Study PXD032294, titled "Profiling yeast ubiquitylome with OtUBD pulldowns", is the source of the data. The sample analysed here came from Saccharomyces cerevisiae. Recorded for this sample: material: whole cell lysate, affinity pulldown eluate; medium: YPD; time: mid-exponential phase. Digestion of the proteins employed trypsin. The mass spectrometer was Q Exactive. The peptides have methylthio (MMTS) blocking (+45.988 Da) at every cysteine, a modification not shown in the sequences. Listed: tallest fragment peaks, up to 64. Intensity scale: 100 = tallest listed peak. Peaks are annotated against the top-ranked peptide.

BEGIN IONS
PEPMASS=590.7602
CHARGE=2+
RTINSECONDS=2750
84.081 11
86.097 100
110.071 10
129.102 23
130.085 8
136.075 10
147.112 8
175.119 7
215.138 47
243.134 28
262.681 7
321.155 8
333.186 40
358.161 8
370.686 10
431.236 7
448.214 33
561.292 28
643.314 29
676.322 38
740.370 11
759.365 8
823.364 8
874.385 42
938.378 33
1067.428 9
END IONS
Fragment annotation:
175.119  y1 +R
333.186  y3 +TG
448.214  y4 +D
561.292  y5 +L
676.322  y6 +D
823.364  y7 +M[Oxidation]
938.378  y8 +D
1067.428  y9 +E
243.134  b2 +LE
358.161  b3 +D
759.365  y7-64
874.385  y8-64
215.138  a2
86.097  immonium L/I
Best hit: LEDM[Oxidation]DLDTGR
Match confidence: 0.99
Also possible: none in contention
Mods: oxidation on M4
Elemental formula: C46H77N13O21S
Calculated mass: 1179.5078 Da
Explained intensity: 75%
Cleavages seen: 8 of 9
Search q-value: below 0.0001
Protein match: Histidine permease (HIP1, P06775)
Precursor neutral mass: 1179.506 Da